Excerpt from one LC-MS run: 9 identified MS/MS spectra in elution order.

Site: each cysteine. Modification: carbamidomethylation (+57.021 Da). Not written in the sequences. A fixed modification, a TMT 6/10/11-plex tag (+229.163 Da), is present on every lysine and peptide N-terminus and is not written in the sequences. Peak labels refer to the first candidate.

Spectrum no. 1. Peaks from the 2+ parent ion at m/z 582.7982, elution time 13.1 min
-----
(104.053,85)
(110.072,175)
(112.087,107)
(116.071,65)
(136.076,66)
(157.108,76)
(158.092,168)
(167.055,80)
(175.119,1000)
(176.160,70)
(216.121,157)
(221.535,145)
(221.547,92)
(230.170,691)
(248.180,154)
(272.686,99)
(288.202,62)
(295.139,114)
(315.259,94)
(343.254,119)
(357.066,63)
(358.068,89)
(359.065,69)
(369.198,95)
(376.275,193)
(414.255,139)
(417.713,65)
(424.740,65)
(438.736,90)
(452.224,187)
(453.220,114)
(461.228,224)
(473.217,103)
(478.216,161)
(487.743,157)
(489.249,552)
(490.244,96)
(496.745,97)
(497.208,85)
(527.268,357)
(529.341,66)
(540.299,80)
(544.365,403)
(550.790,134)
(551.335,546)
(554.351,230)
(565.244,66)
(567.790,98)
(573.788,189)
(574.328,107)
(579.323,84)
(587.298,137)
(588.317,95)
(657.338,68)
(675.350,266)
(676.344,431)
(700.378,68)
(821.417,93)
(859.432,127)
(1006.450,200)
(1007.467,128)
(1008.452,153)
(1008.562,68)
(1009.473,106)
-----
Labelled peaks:
imm(M)	104.053
imm(R-NH3)	112.087
y1-H2O+	157.108
y1-NH3+	158.092
y1+	175.119
whole tag	230.170
y4-NH3+	473.217
b3+	489.249
y4+	490.244
precursor-H2O++	573.788
b4+	588.317
b5-H2O+	657.338
b5+	675.350
y6+	676.344
b7+	859.432
Possible sequences: {"GSDVSPSMR": "secure, 98%"}
Elemental formula: C44[13C]4H82N13[15N]O17S
Calculated monoisotopic mass: 1163.5808 Da
Protein: DNA-directed RNA polymerase subunit beta (rpoB, A0ABX6NLD5)
Location: 339-347
Measured neutral mass: 1163.582 Da
Order not shown by the fragments: G1-D3, P6-S7

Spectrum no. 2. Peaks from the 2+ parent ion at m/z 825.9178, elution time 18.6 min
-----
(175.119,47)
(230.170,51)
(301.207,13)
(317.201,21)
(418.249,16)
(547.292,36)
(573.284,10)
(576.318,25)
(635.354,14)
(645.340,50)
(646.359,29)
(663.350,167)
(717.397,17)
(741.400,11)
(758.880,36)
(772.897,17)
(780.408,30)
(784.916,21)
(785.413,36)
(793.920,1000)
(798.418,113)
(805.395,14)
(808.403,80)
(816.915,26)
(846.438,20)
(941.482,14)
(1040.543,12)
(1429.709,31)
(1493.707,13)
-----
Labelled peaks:
y1+	175.119
whole tag	230.170
b1+	317.201
b2+	418.249
b3+	547.292
b4+	646.359
b5+	717.397
y8-CH4SO+	741.400
precursor-CH4SO++	793.920
y8+	805.395
precursor-H2O++	816.915
b6+	846.438
y10-CH4SO+	941.482
y11-CH4SO+	1040.543
Possible sequences: {"STEVAENAGGM[Oxidation]LAR": "probable, 90%"}
Elemental formula: C64[13C]4H116N19[15N]O25S
Calculated monoisotopic mass: 1649.8246 Da
Measured neutral mass: 1649.821 Da
Order not shown by the fragments: N7-A13

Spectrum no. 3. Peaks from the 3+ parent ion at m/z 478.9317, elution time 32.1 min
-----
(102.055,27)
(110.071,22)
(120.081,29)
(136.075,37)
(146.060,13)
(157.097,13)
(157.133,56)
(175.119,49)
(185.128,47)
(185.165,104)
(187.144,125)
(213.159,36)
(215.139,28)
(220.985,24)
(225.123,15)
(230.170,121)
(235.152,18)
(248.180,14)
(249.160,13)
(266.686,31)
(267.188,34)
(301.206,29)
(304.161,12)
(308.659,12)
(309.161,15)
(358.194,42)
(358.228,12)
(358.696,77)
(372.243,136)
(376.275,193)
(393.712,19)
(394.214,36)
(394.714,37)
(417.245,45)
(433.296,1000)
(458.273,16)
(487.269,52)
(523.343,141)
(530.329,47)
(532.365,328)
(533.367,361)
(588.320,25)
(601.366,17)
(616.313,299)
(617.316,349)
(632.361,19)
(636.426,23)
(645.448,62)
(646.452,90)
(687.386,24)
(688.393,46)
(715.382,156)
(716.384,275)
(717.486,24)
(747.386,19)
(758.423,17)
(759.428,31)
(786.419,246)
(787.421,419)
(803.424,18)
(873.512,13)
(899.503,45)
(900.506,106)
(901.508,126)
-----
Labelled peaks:
imm(E)	102.055
imm(Y)	136.075
y1+	175.119
whole tag	230.170
b1+	301.206
y2+	304.161
b2+	372.243
y3+	417.245
y4+	530.329
y5+	601.366
b4+	632.361
y6+	688.393
b5+	747.386
y7+	803.424
Possible sequences: {"AAPYDSALLER": "probable, 90%"}
Elemental formula: C61[13C]4H104N15[15N]O20
Calculated monoisotopic mass: 1433.7717 Da
Measured neutral mass: 1433.773 Da
Order not shown by the fragments: P3-Y4
Probable co-eluting peptide: AGEEVALVGK/3 at m/z 477.63, with b2+ 358.228, y1+ 376.275, y2+ 433.296, b3+ 487.269, y3+ 532.365, b4+ 616.313, y4+ 645.448, b5+ 715.382, b6+ 786.419, b7+ 899.503

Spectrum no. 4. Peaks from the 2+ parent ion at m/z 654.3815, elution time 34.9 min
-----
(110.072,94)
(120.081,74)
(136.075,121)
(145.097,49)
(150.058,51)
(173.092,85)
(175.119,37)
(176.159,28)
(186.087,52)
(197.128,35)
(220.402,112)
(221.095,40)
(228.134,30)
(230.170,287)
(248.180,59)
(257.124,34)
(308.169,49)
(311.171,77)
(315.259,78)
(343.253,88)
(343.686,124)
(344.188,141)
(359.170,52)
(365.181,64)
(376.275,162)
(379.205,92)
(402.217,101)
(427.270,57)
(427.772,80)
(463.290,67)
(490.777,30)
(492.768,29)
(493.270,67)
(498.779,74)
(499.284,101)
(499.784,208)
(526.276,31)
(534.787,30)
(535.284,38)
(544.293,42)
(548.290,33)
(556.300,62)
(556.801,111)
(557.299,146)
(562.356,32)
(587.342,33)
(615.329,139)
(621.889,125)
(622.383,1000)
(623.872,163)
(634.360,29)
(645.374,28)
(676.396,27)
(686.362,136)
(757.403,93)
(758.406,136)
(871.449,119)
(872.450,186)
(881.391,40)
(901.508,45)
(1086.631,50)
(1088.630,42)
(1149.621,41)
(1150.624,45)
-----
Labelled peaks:
whole tag	230.170
a1+	315.259
b1+	343.253
y1+	376.275
y2+	562.356
precursor-CH4SO++	622.383
precursor-H2O++	645.374
y3+	676.396
y6-CH4SO+	901.508
Possible sequences: {"LM[Oxidation]AANWK": "probable, 90%"}
Elemental formula: C54[13C]8H100N12[15N]2O14S
Calculated monoisotopic mass: 1306.7473 Da
Protein: Triosephosphate isomerase (tpiA, A0ABX6NBZ8)
Location: 4-10
Measured neutral mass: 1306.748 Da
Order not shown by the fragments: M2-A4

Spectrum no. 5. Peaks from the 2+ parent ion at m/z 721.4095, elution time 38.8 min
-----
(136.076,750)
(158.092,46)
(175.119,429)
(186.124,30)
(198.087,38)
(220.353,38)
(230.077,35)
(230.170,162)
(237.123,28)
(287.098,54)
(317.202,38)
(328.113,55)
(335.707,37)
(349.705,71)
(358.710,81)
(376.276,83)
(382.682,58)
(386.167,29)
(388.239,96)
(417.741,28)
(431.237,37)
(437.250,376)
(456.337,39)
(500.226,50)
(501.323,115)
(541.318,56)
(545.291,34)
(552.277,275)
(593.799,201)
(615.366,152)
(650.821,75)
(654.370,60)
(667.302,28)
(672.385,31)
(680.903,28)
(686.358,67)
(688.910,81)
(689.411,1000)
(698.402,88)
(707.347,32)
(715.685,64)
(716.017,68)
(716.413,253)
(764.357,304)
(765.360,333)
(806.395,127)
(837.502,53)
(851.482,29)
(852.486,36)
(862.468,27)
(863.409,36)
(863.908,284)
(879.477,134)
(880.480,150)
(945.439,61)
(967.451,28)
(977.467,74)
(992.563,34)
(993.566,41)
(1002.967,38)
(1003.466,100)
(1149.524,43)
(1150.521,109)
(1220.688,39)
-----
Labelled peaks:
whole tag	230.170
y1+	376.276
b3-CH4SO+	541.318
precursor-CH4SO++	689.411
y5+	837.502
Possible sequences: {"M[Oxidation]LDFNSIK": "probable, 90%"}
Elemental formula: C59[13C]8H110N12[15N]2O18S
Calculated monoisotopic mass: 1440.8052 Da
Measured neutral mass: 1440.804 Da
Order not shown by the fragments: M1-D3, F4-I7

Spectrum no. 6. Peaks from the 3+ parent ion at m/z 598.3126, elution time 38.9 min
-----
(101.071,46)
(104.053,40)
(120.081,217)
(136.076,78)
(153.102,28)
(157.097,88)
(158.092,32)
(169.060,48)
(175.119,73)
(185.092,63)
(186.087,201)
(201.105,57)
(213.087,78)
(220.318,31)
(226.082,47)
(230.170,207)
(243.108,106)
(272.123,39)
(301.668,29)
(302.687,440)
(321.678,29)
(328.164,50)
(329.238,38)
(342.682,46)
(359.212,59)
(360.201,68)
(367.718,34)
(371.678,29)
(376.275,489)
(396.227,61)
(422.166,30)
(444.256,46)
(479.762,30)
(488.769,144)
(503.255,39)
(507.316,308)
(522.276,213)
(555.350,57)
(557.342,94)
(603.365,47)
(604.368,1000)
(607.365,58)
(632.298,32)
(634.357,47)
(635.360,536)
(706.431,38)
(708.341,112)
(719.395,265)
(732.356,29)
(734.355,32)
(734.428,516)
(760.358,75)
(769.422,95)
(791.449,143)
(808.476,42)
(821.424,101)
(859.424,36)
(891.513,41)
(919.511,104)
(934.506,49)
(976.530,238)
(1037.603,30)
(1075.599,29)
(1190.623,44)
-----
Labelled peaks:
imm(Q)	101.071
imm(Y)	136.076
y1-NH3+	158.092
y1+	175.119
whole tag	230.170
y6-H2O++	371.678
y4+	503.255
y5+	632.298
b4+	708.341
y6+	760.358
b5+	821.424
y7+	859.424
b6+	934.506
Possible sequences: {"DAYEILVQEEAQR": "probable, 90%"}
Elemental formula: C75[13C]4H126N19[15N]O27
Calculated monoisotopic mass: 1791.9206 Da
Protein: ATP-dependent protease ATPase subunit HslU (hslU, A0A6P1ZLK7)
Location: 255-267
Measured neutral mass: 1791.916 Da
Order not shown by the fragments: D1-E4, E10-Q12
Probable co-eluting peptide: EYLVGQGVDPMK/3 at m/z 598.67, with y1+ 376.275, y2+ 507.316, b2+ 522.276, y3+ 604.368, b3+ 635.360, y4+ 719.395, b4+ 734.428, b5+ 791.449, b6+ 919.511, b7+ 976.530, b8+ 1075.599, b9+ 1190.623

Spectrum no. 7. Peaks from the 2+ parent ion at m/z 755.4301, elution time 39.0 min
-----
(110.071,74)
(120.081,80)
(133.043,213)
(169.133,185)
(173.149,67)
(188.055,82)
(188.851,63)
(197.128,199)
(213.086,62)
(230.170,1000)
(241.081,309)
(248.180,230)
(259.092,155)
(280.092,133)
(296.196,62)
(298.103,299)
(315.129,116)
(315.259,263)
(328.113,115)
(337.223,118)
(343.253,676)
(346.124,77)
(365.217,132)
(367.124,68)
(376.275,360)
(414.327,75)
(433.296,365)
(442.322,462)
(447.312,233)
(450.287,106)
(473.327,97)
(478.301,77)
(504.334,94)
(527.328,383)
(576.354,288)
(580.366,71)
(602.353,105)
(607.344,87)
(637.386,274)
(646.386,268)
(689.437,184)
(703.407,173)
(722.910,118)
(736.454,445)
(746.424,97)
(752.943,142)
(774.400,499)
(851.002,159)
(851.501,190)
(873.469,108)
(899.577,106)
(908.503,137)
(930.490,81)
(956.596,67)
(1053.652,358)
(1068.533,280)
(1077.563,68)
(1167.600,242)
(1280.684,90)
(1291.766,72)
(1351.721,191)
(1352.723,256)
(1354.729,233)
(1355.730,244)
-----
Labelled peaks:
imm(F)	120.081
imm(C(cam))	133.043
whole tag	230.170
a1+	315.259
b1+	343.253
y1+	376.275
a2+	414.327
y2+	433.296
b2+	442.322
y3+	580.366
b3+	602.353
y4+	637.386
y5+	736.454
precursor-H2O++	746.424
b5+	774.400
b6+	873.469
y7+	908.503
b7+	930.490
y8+	1068.533
b8+	1077.563
y9+	1167.600
Possible sequences: {"LVCGDVGFGK": "secure, 99%"}
Elemental formula: C62[13C]8H114N14[15N]2O18S
Calculated monoisotopic mass: 1508.8427 Da
Protein: Transcription-repair-coupling factor (mfd, A0ABX6NC67)
Location: 656-665
Measured neutral mass: 1508.846 Da
Order not shown by the fragments: G4-D5

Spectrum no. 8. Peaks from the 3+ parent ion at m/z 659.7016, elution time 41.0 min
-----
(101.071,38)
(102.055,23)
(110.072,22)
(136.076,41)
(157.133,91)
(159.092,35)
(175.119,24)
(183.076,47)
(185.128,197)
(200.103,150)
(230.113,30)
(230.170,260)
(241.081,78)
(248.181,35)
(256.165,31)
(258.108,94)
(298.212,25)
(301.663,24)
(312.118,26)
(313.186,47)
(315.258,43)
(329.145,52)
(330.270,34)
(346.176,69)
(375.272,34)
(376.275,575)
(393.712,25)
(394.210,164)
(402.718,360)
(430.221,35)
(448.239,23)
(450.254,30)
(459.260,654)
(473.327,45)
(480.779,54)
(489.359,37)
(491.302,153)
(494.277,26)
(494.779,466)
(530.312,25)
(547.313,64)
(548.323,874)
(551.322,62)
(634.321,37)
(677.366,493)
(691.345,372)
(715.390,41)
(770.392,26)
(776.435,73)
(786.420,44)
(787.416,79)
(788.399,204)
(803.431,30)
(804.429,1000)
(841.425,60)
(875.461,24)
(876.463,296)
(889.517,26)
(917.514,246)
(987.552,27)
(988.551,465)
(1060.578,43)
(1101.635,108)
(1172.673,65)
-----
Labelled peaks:
imm(Q)	101.071
imm(E)	102.055
int IA-CO	157.133
int IA	185.128
int AQ	200.103
int QE-CO	230.113
whole tag	230.170
int ALA	256.165
int QE	258.108
int LIA	298.212
int LAQ	313.186
int AQE	329.145
y1+	376.275
y5-H2O++	394.210
y6-NH3++	430.221
y2+	491.302
y3-H2O+	530.312
y3+	548.323
b4+	634.321
y4+	677.366
b5+	691.345
a6+	776.435
b6-H2O+	786.420
y5-H2O+	787.416
y5-NH3+	788.399
b6+	804.429
y6+	876.463
a7+	889.517
b7+	917.514
b8+	988.551
y8+	1060.578
b9+	1101.635
b10+	1172.673
Possible sequences: {"STSEGLIALAQEGDK": "secure, 99%"}
Elemental formula: C79[13C]8H147N19[15N]2O30
Calculated monoisotopic mass: 1976.0832 Da
Protein: Elongation factor Ts (tsf, A0A6P1ZKE4)
Location: 55-69
Measured neutral mass: 1976.083 Da
Order not shown by the fragments: S1-E4

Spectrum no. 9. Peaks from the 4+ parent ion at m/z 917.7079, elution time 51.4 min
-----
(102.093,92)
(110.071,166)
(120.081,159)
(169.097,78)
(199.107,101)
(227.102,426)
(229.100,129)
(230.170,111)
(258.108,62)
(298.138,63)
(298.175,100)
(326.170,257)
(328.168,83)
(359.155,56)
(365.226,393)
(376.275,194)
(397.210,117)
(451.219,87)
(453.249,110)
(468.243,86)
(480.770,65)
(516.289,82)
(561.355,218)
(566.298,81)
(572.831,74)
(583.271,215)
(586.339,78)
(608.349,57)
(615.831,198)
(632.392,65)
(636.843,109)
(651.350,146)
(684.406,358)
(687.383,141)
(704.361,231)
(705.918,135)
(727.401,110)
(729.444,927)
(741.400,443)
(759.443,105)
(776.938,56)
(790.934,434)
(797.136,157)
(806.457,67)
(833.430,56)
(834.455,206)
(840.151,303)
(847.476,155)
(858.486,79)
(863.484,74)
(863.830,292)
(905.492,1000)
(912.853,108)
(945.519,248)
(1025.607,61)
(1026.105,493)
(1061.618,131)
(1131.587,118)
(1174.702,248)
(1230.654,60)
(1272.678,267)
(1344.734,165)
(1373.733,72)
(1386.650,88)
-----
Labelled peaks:
imm(F)	120.081
whole tag	230.170
int AAD	258.108
int APE	298.138
int PEV	326.170
int PMV	328.168
int TQE	359.155
y5++	365.226
y1+	376.275
int APEV	397.210
int PEVAA	468.243
y3+	561.355
int PEVAAD	583.271
b4+	586.339
y4+	632.392
y10++	636.843
b5+	687.383
y5+	729.444
a6+	806.457
b6+	834.455
y6+	858.486
b7+	905.492
y7+	945.519
b9+	1131.587
b10+	1230.654
y10+	1272.678
y11+	1373.733
Possible sequences: {"AVADTFAPEVAADMGGGFTQETPMVSEPAGQK": "probable, 90%"}
Elemental formula: C154[13C]8H253N37[15N]2O53S2
Calculated monoisotopic mass: 3666.7951 Da
Measured neutral mass: 3666.802 Da
Order not shown by the fragments: A1-D4, P8-E9, A11-E21, P23-V25, G30-Q31

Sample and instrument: Sample from Oceanidesulfovibrio marinus. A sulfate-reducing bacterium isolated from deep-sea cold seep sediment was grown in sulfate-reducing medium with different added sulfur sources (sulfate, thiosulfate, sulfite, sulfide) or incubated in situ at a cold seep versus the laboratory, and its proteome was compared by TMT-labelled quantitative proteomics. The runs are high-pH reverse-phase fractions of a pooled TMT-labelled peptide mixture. The sample: run type: fraction series; strain: CS1; material: cells. The enzyme used for digestion was trypsin. Peptides were fragmented with HCD and the spectra were recorded on Q Exactive Plus.